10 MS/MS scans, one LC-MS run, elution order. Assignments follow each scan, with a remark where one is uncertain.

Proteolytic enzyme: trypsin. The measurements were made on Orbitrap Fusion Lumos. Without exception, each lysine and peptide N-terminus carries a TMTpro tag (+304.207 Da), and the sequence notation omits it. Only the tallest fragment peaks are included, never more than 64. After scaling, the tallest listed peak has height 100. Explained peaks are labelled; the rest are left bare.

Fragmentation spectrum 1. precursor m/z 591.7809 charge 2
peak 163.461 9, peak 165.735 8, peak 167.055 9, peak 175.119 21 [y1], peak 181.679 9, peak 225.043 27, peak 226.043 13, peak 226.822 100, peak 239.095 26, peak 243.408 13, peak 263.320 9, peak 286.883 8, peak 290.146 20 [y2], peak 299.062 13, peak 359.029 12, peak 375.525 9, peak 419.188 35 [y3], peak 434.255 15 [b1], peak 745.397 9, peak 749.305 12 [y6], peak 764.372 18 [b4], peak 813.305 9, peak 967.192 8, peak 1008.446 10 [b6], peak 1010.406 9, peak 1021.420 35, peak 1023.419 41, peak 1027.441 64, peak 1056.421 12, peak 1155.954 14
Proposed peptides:
#1 EQSDEDR, 50%
Observed mass: 1181.547 Da

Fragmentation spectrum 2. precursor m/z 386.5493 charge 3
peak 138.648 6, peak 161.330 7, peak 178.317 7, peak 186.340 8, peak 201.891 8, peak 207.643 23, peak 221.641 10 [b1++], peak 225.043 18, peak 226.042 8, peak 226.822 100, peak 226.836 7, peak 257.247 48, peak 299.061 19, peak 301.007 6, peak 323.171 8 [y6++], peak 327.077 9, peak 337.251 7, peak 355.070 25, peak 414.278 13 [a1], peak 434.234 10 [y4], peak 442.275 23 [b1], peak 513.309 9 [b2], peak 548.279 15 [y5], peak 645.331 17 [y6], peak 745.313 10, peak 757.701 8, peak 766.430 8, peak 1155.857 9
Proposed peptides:
#1 HAPNTGTR, 75%
Observed mass: 1156.626 Da

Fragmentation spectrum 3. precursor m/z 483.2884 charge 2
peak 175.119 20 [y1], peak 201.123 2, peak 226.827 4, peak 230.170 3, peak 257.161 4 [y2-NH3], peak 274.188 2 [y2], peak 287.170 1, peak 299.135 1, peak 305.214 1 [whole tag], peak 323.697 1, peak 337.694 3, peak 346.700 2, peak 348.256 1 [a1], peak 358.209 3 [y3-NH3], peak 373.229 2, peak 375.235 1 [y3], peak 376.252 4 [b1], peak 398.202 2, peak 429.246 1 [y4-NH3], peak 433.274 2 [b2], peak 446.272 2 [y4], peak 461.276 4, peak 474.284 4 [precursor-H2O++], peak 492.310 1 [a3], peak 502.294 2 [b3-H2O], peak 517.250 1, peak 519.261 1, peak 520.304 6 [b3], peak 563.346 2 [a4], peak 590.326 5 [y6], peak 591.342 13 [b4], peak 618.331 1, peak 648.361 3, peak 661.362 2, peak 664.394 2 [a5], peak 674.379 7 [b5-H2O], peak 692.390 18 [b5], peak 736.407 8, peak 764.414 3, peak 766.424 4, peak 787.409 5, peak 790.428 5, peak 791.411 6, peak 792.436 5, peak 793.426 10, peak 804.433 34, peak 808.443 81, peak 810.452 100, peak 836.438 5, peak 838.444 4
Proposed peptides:
#1 AGSATVR, 90%
PTMs: only the fixed ones; Error: -0.4 ppm; Observed mass: 964.562 Da

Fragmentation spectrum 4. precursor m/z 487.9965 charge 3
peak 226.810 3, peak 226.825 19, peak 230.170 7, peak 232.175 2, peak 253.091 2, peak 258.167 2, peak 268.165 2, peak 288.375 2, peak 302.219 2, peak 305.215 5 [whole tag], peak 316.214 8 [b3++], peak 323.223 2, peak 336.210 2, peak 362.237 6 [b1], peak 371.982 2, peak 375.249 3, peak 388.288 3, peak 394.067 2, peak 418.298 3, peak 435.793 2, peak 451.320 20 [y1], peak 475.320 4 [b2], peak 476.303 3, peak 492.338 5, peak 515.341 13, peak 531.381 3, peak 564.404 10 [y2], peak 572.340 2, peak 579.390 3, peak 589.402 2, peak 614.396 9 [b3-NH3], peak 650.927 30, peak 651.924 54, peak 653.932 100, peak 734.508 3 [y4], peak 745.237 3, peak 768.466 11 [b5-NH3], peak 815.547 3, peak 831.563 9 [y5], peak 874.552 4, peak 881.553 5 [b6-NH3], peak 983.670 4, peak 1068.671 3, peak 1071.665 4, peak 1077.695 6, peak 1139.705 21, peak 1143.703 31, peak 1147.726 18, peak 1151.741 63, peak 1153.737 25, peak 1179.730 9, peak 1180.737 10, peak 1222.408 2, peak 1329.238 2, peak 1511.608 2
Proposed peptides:
#1 GLRPGLLK, 90%
PTMs: only the fixed ones; Error: -0.8 ppm; Observed mass: 1460.968 Da

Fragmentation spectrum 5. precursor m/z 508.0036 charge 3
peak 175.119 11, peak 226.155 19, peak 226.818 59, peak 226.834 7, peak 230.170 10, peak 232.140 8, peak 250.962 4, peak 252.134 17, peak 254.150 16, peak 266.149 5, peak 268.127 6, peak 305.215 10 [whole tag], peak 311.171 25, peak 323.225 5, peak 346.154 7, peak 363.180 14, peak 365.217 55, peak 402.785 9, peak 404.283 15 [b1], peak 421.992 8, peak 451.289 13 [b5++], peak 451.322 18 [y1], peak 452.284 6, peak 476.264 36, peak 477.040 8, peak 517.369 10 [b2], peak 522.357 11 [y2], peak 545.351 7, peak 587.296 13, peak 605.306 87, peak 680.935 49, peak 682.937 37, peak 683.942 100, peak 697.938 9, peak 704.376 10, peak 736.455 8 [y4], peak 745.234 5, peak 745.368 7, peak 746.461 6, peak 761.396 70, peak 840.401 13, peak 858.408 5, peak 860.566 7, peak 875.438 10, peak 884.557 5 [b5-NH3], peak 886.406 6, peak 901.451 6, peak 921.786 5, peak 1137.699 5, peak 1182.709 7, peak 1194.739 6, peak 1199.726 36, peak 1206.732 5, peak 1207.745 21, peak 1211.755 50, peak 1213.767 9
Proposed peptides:
#1 VLLRDVAK, 90%
PTMs: only the fixed ones; Error: -0.6 ppm; Observed mass: 1520.989 Da

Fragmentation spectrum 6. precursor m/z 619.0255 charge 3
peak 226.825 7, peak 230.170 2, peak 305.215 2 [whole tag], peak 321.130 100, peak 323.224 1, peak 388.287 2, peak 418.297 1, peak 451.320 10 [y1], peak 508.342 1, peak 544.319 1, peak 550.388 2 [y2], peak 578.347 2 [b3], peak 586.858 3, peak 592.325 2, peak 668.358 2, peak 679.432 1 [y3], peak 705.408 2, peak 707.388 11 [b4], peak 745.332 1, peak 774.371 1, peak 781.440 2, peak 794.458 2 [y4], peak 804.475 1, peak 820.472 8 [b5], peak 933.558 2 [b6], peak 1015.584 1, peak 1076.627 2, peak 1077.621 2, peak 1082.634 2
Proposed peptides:
#1 TTAEIIQDEVK, 99%
PTMs: only the fixed ones; Error: -2.6 ppm; Observed mass: 1854.055 Da

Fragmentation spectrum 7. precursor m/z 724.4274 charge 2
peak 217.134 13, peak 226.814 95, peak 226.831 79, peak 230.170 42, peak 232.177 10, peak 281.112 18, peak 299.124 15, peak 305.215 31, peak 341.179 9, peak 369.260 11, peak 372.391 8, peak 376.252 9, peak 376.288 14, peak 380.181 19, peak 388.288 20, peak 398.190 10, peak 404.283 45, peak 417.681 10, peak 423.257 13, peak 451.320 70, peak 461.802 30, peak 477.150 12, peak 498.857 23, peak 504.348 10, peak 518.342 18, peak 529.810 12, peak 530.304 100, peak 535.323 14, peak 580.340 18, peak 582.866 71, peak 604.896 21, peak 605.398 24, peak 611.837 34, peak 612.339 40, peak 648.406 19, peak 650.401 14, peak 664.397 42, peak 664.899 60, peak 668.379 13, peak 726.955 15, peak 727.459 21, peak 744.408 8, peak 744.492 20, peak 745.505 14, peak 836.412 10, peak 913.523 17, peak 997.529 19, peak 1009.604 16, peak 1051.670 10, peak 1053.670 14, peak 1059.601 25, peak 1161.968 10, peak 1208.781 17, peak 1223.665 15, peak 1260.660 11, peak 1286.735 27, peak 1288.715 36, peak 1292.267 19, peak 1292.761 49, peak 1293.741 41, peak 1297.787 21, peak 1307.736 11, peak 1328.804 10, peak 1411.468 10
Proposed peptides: unassigned
Observed mass: 1446.840 Da

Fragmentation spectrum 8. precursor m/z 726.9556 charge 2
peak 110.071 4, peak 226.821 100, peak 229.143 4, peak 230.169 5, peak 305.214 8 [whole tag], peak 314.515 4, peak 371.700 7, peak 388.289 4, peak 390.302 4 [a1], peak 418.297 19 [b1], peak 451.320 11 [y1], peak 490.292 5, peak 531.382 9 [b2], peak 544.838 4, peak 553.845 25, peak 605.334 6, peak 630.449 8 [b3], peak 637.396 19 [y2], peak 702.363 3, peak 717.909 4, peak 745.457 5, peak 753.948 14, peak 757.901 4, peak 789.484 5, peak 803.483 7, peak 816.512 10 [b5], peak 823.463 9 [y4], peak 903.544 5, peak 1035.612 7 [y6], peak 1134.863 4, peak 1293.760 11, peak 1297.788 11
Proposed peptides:
#1 IIVADWK, 80%
Observed mass: 1451.897 Da

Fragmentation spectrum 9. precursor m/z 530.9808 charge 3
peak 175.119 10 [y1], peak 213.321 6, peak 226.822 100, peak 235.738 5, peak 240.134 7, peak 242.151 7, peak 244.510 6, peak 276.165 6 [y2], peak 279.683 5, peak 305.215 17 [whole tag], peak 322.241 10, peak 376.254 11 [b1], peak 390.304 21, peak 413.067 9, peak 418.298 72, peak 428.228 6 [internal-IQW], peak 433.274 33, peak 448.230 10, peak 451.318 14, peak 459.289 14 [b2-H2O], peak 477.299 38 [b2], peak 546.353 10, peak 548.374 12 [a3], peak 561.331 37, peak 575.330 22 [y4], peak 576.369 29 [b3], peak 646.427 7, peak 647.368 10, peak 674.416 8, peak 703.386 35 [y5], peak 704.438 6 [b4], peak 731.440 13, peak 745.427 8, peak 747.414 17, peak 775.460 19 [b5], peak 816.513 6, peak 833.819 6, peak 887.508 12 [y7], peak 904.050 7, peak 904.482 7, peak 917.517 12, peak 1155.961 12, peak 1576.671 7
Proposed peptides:
#1 ATVQAIQWLTR, 99%
PTMs: only the fixed ones; Error: -0.5 ppm; Observed mass: 1589.921 Da

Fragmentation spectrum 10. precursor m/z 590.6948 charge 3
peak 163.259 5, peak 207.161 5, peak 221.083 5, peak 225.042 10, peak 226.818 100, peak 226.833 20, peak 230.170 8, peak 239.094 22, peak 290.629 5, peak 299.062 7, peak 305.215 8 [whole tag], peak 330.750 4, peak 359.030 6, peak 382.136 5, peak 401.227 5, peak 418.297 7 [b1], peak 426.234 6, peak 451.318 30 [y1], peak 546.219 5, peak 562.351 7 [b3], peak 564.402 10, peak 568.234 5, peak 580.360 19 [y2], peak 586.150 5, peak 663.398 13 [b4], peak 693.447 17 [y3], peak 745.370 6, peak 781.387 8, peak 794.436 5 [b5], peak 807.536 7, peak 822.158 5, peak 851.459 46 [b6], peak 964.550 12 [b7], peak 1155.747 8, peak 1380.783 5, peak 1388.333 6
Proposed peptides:
#1 ISGTMGILLEK, 99%
PTMs: only the fixed ones; Error: +0.4 ppm; Observed mass: 1769.063 Da